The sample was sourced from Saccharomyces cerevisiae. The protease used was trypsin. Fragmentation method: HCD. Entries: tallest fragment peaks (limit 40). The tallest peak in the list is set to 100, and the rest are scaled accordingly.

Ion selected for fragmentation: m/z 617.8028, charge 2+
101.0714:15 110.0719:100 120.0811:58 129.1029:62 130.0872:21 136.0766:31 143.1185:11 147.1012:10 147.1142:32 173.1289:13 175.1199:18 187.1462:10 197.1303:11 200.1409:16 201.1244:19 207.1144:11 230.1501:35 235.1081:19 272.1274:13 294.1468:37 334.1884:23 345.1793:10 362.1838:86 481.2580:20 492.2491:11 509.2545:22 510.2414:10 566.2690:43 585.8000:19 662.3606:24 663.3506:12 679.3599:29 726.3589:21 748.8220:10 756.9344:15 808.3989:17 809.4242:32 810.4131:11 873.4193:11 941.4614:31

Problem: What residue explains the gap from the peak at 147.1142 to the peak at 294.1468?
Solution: The residue matching the gap of 147.0326 is methionine (M) with oxidation, residue mass 147.0354.

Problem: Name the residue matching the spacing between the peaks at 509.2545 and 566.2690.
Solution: The match is glycine (G): gap 57.0145, residue mass 57.0215.

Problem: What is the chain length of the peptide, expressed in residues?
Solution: 10 residues in total.

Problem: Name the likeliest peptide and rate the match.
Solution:
* (pyro)-QLHFGLFDM(ox)K	99%

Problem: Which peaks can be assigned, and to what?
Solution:
imm Q	101.0714
imm H	110.0719
imm F	120.0811
y1-H2O	129.1029
y1-NH3	130.0872
y1	147.1142
a2	197.1303
b2-H2O	207.1144
y2-CH4SO	230.1501
y2	294.1468
a3	334.1884
y3-CH4SO	345.1793
b3	362.1838
a4	481.2580
y4-CH4SO	492.2491
b4	509.2545
b5	566.2690
prec-CH4SO^2+	585.8000
b6	679.3599
y6	726.3589
b7-H2O	808.3989
y7-CH4SO	809.4242
y7	873.4193
b8	941.4614

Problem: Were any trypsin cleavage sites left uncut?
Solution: The peptide contains none.

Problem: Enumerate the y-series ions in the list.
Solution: y1, y2, y6 and y7.

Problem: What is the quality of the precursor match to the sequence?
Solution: Theoretical m/z 617.7999; mass error +4.7 ppm.

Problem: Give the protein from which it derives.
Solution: Saccharolysin (PRD1, P25375), residues 583 to 592.